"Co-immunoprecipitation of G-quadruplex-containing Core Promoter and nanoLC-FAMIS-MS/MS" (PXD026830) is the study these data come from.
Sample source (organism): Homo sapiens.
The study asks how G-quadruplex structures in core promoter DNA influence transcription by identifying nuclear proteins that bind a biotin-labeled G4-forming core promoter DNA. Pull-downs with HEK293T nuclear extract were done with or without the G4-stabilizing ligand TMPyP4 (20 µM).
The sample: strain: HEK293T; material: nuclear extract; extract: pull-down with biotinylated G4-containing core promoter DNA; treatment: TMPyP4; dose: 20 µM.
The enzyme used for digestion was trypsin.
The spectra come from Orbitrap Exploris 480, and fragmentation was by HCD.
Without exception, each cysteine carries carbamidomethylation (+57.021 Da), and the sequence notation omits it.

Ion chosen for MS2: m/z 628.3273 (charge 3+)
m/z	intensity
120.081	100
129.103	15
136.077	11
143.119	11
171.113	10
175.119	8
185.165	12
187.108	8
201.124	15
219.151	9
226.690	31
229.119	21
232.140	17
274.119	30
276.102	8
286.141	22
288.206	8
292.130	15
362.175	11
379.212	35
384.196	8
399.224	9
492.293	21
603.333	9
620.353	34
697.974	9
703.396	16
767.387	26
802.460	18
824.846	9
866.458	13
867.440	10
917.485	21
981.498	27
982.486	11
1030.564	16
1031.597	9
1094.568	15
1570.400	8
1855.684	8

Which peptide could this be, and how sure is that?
{"GSFVDLGILDVM(+15.99)QIFGR": "very strong, 99%"}

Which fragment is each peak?
120.081 -> imm F, 143.119 -> internal LG-CO, 171.113 -> internal LG, 175.119 -> y1, 201.124 -> internal DL-CO, 229.119 -> internal DL, 232.140 -> y2, 274.119 -> b3-H2O, 276.102 -> internal M(+15.99)Q, 286.141 -> internal DLG, 292.130 -> b3, 379.212 -> y3, 384.196 -> y6 2+, 399.224 -> internal DLGI, 492.293 -> y4, 603.333 -> y5-NH3, 620.353 -> y5, 767.387 -> y6, 802.460 -> y7-CH4SO, 866.458 -> y7, 917.485 -> y8-CH4SO, 1030.564 -> y9-CH4SO, 1094.568 -> y9

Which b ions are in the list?
b3.

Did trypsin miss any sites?
Missed cleavages: none.